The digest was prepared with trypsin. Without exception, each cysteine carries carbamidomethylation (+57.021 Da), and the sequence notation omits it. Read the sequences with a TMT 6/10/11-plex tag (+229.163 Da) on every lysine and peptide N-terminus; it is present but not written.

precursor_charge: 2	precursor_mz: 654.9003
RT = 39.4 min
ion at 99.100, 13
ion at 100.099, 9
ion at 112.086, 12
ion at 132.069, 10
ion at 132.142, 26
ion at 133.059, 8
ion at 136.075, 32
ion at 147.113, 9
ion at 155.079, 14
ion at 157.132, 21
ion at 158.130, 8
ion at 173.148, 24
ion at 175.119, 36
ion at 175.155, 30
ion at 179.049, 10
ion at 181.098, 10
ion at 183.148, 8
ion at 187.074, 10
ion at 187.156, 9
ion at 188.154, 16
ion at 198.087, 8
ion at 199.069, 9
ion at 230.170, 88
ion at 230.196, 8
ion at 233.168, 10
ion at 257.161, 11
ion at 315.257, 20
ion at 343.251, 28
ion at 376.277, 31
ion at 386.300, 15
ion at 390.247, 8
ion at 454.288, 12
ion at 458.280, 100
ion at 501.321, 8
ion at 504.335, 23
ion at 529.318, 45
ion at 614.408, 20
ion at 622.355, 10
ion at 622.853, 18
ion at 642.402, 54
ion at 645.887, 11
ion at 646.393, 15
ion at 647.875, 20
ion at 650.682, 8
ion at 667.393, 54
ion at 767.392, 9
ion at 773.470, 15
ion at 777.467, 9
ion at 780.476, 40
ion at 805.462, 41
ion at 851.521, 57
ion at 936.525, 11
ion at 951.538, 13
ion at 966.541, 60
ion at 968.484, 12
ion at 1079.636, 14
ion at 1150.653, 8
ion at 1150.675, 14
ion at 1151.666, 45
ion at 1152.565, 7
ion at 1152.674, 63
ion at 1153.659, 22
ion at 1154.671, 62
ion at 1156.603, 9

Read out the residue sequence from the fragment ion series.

The precursor appears at m/z 654.9003 with charge 2+; its neutral mass is 1307.786 Da.

Reading from the C-terminal end, the y series starts at water plus a proton (19.018):
y1 376.277: +357.259 = K(+229.16)
y2 504.335: +128.058 = Q
y3 667.393: +163.058 = Y
y4 780.476: +113.083 = L/I
y5 851.521: +71.045 = A
y6 966.541: +115.020 = D
Difference between MH+ and the last y ion: 342.25 = L/I with the terminal +229.16

b ions in order from the N-terminus, measured from a proton (1.007):
b1 343.251: +342.244 = L/I with the terminal +229.16
b2 458.280: +115.029 = D
b3 529.318: +71.038 = A
b4 642.402: +113.084 = L/I
b5 805.462: +163.060 = Y
Delta mass, final b ion to full peptide (MH+ minus water): 485.32 = possibly K(+229.16) + Q

LDALYQK, calculated mass 1307.785 Da, is the peptide that was matched. The mass differences alone cannot distinguish L from I.

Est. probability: 99%
Annotation:
- 136.075: imm. Y
- 230.170: tag ion
- 315.257: a_1
- 343.251: b_1
- 376.277: y_1
- 458.280: b_2
- 501.321: a_3
- 504.335: y_2
- 529.318: b_3
- 614.408: a_4
- 642.402: b_4
- 645.887: p-H2O++
- 646.393: p-NH3++
- 667.393: y_3
- 777.467: a_5
- 780.476: y_4
- 805.462: b_5
- 851.521: y_5
- 966.541: y_6